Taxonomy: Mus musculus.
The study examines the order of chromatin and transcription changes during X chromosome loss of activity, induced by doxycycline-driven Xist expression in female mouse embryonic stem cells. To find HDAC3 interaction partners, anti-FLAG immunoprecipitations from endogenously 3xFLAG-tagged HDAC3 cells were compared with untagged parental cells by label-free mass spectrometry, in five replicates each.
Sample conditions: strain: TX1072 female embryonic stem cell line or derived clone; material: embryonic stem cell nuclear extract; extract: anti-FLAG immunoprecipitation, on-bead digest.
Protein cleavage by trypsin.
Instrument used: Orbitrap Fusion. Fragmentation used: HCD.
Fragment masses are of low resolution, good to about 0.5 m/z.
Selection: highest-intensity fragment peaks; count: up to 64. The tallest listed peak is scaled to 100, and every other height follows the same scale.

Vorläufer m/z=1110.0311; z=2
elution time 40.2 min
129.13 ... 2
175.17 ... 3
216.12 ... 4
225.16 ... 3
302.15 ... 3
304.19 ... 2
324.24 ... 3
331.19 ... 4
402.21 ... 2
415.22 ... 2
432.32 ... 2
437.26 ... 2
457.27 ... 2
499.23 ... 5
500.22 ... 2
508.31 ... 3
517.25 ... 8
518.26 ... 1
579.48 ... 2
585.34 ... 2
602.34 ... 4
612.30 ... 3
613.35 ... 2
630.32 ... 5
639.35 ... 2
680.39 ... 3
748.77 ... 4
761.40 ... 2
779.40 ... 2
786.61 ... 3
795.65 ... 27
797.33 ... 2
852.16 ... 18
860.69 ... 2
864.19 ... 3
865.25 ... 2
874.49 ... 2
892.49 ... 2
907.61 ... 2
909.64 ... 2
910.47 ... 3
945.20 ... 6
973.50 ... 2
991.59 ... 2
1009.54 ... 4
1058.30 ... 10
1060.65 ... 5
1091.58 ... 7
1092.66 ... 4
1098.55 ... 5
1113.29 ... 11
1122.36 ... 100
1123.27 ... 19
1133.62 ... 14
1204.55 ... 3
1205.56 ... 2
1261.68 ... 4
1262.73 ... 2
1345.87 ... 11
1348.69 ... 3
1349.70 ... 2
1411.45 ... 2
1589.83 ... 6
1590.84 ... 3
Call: SQDADLPGSSGAPENLTFKER [very strong]
Elemental formula: C93H147N27O36
Calculated monoisotopic mass: 2218.0502 Da
Matched intensity: 37%
Bonds covered: 14 of 20
Fragment matches:
- y1+ +R, 175.17
- y2+ +E, 304.19
- y3+ +K, 432.32
- y5+ +TF, 680.39
- y7+ +NL, 907.61
- y9+ +PE, 1133.62
- y10+ +A, 1204.55
- y11+ +G, 1261.68
- y12+ +S, 1348.69
- y15+ +PGS, 1589.83
- y15++, 795.65
- y16++ +L, 852.16
- y17++ +D, 909.64
- y18++ +A, 945.20
- b2+ +SQ, 216.12
- b3+ +D, 331.19
- b4+ +A, 402.21
- b5+ +D, 517.25
- b6+ +L, 630.32
- y3-NH3+, 415.22
- b5-H2O+, 499.23
- b6-H2O+, 612.30
- a6+, 602.34
- b5+ iso1, 518.26
- y10+ iso1, 1205.56
- y11+ iso1, 1262.73
- y12+ iso1, 1349.70
- y15+ iso1, 1590.84